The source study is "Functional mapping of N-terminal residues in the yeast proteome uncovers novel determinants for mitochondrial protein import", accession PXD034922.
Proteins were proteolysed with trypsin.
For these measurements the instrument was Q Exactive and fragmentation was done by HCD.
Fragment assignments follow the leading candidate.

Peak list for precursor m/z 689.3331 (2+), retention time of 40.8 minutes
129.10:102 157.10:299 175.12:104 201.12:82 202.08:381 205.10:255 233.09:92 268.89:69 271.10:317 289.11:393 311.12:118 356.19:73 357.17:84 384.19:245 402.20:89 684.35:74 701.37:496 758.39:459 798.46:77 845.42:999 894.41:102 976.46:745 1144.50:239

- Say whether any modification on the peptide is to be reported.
  None to report.

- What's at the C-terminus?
  Arginine, R.

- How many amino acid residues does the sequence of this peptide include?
  13 amino acid residues.

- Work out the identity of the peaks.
  y8 at 845.42; y9 at 976.46; y6 at 701.37; y7 at 758.39; b3 at 289.11; b2 at 202.08; b3-H2O at 271.10; b4-H2O at 384.19; y1 at 175.12; b4 at 402.20; internal-SL at 201.12; y6-NH3 at 684.35

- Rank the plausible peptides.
  SNSLMSGPPGQFR
Match confidence: high, 99%
Close rivals: none close

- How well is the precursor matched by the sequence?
  The error is +0.7 ppm, given a calculated m/z of 689.3326.

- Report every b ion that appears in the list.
  b2, b3 and b4.

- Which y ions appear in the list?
  y1, y6, y7, y8 and y9.